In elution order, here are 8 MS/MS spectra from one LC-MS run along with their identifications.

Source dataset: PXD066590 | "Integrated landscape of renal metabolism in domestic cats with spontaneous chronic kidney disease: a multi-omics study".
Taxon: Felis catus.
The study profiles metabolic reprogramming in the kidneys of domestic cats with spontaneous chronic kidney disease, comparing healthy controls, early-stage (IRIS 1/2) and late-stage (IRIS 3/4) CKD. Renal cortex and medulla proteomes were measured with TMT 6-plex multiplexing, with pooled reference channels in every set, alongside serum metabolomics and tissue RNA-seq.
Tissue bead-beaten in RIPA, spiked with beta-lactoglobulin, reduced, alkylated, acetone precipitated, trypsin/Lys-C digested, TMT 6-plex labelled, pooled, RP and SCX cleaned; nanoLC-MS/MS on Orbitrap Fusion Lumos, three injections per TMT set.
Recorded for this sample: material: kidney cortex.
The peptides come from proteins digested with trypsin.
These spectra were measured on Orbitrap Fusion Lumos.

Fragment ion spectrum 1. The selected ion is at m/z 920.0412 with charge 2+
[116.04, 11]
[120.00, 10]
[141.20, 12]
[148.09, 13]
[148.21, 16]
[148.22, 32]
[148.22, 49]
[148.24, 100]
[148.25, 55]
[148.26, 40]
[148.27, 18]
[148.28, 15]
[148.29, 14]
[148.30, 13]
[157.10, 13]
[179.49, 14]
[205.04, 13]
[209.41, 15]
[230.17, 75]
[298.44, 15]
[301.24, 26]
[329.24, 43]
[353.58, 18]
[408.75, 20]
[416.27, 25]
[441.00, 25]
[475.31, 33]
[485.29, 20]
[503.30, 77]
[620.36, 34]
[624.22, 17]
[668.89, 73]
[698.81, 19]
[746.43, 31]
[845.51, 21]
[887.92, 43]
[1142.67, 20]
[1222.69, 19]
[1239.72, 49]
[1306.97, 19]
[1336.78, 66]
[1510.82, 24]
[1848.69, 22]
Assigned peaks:
746.43 y4
845.51 y5
1142.67 y8
1239.72 y9
620.36 y9++
1336.78 y10
668.89 y10++
329.24 b1
416.27 b2
503.30 b3
1222.69 y9-NH3
485.29 b3-H2O
301.24 a1
475.31 a3
230.17 tag ion
Sequence: (+229.16)-VSSPPPTVVQQNK(+229.16) - 0.99
Formula: C76[13C]8H141N19[15N]2O24
Matched intensity: 48%
Cleavages seen: 7 of 12
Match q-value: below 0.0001

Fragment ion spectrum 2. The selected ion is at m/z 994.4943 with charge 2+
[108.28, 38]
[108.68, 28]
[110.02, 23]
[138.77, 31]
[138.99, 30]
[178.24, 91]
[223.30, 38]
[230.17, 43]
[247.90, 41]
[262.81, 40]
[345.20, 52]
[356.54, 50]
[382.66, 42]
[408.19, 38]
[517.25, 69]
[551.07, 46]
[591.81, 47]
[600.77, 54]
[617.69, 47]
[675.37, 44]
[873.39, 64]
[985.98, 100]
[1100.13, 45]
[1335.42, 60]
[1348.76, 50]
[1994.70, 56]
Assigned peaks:
675.37 y6
345.20 b1
517.25 b3
873.39 b6
985.98 prec-NH3++
230.17 tag ion
Sequence: (+229.16)-DGDNNQAQQLAVLC(+57.02)GR - 0.90
Formula: C77[13C]4H135N26[15N]O29S
Matched intensity: 29%
Cleavages seen: 4 of 15
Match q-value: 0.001

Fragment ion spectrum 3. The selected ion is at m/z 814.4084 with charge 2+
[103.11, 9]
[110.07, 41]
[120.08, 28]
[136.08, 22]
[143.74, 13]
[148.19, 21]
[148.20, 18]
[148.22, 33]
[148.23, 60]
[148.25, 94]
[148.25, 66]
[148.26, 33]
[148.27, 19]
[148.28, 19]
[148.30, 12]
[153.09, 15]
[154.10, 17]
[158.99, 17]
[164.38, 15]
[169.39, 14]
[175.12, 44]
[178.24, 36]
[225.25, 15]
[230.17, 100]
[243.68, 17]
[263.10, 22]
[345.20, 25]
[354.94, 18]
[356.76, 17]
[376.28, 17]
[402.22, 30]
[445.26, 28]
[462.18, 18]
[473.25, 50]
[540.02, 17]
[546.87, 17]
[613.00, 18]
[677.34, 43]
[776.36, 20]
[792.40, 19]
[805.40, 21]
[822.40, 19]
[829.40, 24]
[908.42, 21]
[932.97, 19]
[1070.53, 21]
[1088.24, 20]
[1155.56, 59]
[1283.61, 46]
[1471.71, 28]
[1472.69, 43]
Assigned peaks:
175.12 y1
1155.56 y10
1283.61 y12
345.20 b1
402.22 b2
473.25 b3
829.40 b6
445.26 a3
805.40 prec-H2O++
120.08 imm. F
136.08 imm. Y
230.17 tag ion
Sequence: (+229.16)-DGAPC(+57.02)VFGGTVYR - 0.90
Formula: C69[13C]4H111N18[15N]O21S
Matched intensity: 33%
Cleavages seen: 5 of 12
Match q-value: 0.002

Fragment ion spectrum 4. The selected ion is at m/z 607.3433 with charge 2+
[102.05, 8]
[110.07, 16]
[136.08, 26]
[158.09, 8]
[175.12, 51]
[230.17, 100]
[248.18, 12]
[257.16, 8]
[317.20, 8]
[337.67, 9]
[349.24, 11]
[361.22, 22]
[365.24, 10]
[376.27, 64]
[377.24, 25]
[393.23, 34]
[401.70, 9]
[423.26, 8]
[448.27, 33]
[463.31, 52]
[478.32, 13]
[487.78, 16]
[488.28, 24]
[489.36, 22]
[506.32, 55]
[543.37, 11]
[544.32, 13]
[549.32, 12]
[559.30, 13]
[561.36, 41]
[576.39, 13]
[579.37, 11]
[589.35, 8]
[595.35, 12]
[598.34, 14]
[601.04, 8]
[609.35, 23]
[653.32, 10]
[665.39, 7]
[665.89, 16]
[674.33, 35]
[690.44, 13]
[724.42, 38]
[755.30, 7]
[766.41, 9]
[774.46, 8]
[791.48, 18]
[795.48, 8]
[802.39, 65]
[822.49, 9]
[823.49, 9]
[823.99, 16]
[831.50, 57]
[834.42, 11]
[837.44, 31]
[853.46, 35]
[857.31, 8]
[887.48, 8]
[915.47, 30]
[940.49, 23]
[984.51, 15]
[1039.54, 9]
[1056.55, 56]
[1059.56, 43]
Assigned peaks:
175.12 y1
361.22 y3
653.32 y5
766.41 y6
837.44 y7
377.24 b1
448.27 b2
561.36 b3
724.42 b4
853.46 b5
940.49 b6
158.09 y1-NH3
257.16 y2-NH3
349.24 a1
598.34 prec-H2O++
102.05 imm. E
136.08 imm. Y
230.17 tag ion
Sequence: (+229.16)-FAIYESVR - 0.99
Formula: C54[13C]4H89N12[15N]O15
Matched intensity: 35%
Cleavages seen: 7 of 7
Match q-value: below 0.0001

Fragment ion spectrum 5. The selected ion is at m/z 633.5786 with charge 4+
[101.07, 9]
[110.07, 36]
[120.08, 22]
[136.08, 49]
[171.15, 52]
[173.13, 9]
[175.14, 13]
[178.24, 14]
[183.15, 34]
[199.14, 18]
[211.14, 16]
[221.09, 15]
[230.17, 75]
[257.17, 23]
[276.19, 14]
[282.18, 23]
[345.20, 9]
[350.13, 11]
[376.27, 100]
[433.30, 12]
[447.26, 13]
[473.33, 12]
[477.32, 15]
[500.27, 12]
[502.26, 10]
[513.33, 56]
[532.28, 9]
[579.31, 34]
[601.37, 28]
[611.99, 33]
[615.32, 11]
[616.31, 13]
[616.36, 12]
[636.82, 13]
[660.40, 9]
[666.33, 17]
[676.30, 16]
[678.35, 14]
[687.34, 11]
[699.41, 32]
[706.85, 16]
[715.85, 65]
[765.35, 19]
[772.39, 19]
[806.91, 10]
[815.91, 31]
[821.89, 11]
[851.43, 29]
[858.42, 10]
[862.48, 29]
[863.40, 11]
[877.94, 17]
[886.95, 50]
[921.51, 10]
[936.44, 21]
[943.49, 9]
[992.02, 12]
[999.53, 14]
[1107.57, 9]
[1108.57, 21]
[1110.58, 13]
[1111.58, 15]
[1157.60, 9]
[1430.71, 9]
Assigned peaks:
376.27 y1
513.33 y2
257.17 y2++
660.40 y3
676.30 b4
765.35 b10++
821.89 b11++
936.44 b13++
863.40 b12-H2O++
101.07 imm. Q
110.07 imm. H
120.08 imm. F
136.08 imm. Y
230.17 tag ion
Sequence: (+229.16)-SDEDYLYREELTQFHK(+229.16) - 0.90
Formula: C108[13C]8H173N25[15N]2O36
Matched intensity: 33%
Cleavages seen: 6 of 15
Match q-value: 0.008

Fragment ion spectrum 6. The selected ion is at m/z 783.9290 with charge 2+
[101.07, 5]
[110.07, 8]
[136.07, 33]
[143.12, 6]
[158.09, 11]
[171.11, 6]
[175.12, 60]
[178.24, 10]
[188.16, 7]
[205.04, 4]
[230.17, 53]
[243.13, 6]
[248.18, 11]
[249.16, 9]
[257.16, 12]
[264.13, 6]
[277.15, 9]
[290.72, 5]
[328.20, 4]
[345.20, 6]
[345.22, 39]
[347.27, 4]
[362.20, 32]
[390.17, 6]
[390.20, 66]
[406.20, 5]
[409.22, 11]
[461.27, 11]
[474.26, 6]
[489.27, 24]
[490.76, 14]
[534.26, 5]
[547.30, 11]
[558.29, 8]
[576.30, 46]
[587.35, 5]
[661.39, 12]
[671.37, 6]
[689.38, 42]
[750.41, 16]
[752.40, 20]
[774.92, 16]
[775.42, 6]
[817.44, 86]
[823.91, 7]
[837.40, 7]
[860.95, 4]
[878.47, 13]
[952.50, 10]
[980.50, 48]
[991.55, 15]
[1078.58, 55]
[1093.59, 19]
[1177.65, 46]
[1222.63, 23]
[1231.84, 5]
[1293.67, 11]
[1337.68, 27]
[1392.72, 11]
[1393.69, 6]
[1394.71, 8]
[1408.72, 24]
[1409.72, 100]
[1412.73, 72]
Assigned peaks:
175.12 y1
345.22 y3
474.26 y4
587.35 y5
750.41 y6
878.47 y7
991.55 y8
1078.58 y9
1177.65 y10
390.20 b1
489.27 b2
576.30 b3
689.38 b4
817.44 b5
980.50 b6
1093.59 b7
1222.63 b8
1293.67 b9
158.09 y1-NH3
257.16 y2-NH3
328.20 y3-NH3
558.29 b3-H2O
671.37 b4-H2O
362.20 a1
461.27 a2
661.39 a4
952.50 a6
774.92 prec-H2O++
775.42 prec-NH3++
143.12 int AV-CO
171.11 int AV
243.13 int LE
249.16 int YL-CO
277.15 int YL
406.20 int YLE
534.26 int QYLE
101.07 imm. Q
136.07 imm. Y
230.17 tag ion
Sequence: (+229.16)-C(+57.02)VSIQYLEAVR - 0.99
Formula: C66[13C]4H116N17[15N]O20S
Matched intensity: 69%
Cleavages seen: 10 of 10
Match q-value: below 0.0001

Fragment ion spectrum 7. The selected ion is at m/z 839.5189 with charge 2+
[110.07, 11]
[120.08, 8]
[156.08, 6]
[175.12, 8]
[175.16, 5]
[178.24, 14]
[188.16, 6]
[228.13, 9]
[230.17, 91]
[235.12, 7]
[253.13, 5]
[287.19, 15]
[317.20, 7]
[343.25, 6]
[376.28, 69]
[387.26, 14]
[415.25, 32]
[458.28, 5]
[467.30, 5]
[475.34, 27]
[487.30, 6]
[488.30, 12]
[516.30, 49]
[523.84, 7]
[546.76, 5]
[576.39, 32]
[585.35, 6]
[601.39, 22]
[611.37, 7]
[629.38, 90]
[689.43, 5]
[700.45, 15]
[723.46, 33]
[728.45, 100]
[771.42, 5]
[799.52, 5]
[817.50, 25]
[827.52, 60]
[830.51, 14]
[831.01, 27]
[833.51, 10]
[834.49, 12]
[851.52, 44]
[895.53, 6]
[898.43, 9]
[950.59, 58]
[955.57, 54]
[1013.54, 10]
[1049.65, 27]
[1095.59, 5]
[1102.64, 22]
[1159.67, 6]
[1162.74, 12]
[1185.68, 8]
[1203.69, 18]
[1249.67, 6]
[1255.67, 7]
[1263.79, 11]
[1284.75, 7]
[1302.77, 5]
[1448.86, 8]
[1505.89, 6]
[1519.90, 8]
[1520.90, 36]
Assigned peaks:
376.28 y1
475.34 y2
576.39 y3
723.46 y4
851.52 y5
950.59 y6
1049.65 y7
1162.74 y8
1263.79 y9
287.19 b1
415.25 b2
516.30 b3
629.38 b4
728.45 b5
827.52 b6
955.57 b7
1102.64 b8
1203.69 b9
1302.77 b10
833.51 y5-H2O
834.49 y5-NH3
611.37 b4-H2O
1185.68 b9-H2O
1284.75 b10-H2O
387.26 a2
488.30 a3
601.39 a4
700.45 a5
799.52 a6
830.51 prec-H2O++
831.01 prec-NH3++
228.13 int VQ
120.08 imm. F
230.17 tag ion
Sequence: (+229.16)-GQTLVVQFTVK(+229.16) - 0.99
Formula: C72[13C]8H134N16[15N]2O20
Matched intensity: 80%
Cleavages seen: 10 of 10
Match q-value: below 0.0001

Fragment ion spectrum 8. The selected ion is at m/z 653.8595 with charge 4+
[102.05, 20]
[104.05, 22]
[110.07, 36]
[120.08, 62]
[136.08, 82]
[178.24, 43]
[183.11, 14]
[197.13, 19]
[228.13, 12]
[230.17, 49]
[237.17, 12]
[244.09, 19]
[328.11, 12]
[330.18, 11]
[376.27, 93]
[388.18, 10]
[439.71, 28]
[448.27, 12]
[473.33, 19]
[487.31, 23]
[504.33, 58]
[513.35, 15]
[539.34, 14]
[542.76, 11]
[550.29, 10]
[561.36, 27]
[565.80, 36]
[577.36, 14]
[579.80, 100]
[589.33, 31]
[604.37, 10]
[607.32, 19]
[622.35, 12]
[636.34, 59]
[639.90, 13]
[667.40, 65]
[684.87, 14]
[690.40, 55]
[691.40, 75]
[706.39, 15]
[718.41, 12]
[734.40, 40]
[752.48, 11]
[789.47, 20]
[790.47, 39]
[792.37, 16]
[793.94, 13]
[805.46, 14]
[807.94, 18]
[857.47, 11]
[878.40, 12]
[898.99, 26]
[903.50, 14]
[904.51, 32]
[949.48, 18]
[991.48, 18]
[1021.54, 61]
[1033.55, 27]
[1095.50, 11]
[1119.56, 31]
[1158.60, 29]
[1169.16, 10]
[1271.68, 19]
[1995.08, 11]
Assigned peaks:
376.27 y1
504.33 y2
667.40 y3
607.32 b3
706.39 b4
805.46 b5
1021.54 b7
1158.60 b8
579.80 b8++
1271.68 b9
636.34 b9++
684.87 b10++
734.40 b11++
807.94 b12++
857.47 b13++
487.31 y2-NH3
898.99 b14-H2O++
197.13 int PV
104.05 imm. M
110.07 imm. H
120.08 imm. F
136.08 imm. Y
230.17 tag ion
Sequence: (+229.16)-DVYVVTDHIPVFVTMYQK(+229.16) - 0.99
Formula: C117[13C]8H192N24[15N]2O32S
Matched intensity: 53%
Cleavages seen: 13 of 17
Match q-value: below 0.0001